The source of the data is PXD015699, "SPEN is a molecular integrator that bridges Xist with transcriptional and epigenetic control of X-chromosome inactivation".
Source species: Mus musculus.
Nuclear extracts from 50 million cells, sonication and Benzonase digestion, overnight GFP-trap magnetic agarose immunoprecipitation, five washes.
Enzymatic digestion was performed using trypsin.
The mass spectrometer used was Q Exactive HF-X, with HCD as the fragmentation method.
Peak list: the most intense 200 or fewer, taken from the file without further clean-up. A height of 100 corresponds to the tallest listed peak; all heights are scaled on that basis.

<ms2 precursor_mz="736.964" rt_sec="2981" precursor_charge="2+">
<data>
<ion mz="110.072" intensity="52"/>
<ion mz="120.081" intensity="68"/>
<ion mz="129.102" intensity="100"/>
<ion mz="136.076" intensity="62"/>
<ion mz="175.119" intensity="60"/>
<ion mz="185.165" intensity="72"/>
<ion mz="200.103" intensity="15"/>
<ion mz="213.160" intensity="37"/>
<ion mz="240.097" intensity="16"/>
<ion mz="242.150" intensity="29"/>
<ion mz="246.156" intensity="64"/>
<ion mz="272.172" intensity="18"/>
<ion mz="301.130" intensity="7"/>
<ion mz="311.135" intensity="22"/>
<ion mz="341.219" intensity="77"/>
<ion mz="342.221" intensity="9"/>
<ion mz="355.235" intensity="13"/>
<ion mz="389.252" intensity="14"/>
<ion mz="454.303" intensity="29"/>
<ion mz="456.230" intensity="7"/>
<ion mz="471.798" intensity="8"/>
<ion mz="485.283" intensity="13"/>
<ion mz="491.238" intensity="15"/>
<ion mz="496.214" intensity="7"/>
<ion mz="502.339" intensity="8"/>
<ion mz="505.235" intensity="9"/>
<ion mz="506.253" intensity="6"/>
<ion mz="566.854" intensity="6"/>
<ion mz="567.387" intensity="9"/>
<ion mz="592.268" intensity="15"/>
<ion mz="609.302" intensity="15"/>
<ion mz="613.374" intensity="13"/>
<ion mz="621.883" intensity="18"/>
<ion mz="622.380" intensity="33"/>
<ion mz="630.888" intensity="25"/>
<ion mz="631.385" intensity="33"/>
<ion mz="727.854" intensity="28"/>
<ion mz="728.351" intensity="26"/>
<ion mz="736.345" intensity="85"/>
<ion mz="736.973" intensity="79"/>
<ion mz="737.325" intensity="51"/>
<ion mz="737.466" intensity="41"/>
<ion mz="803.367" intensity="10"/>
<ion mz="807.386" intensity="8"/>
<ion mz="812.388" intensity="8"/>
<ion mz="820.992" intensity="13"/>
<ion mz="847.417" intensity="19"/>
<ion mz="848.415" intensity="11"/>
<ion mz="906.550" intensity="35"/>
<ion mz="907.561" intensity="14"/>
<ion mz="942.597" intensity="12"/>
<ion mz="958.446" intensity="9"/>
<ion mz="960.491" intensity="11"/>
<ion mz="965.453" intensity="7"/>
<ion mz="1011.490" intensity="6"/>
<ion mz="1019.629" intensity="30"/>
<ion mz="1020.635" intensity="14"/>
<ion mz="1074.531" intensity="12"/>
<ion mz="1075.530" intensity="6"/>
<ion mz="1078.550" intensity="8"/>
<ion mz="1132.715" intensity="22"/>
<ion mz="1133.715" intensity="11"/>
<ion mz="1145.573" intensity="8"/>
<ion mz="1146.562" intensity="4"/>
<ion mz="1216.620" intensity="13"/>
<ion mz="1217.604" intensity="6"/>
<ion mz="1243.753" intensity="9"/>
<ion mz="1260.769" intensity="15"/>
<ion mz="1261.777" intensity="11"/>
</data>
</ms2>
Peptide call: VIQLLFKEINKK
Probability: 99%
PTMs: none
Theoretical neutral mass: 1471.9126 Da
Share of listed intensity explained: 46%
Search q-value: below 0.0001
Taxon: Mus musculus
Stretches of unproven order: V1-I2, F6-K7, N10-K12
Assignments: imm(F) at 120.081 | y(1)-18 at 129.102 | a(2) at 185.165 | b(2) at 213.160 | internal-IQ at 242.150 | b(3) at 341.219 | b(3)+i at 342.221 | internal-IQL at 355.235 | y(3) at 389.252 | b(4) at 454.303 | y(4) at 502.339 | y(9)^2 at 566.854 | b(5) at 567.387 | y(5)-18 at 613.374 | y(10)-18^2 at 621.883 | y(10)-17^2 at 622.380 | y(10)^2 at 630.888 | y(5) at 631.385 | y(7) at 906.550 | y(7)+i at 907.561 | y(8) at 1019.629 | y(8)+i at 1020.635 | y(9) at 1132.715 | y(9)+i at 1133.715 | y(10)-17 at 1243.753 | y(10) at 1260.769 | y(10)+i at 1261.777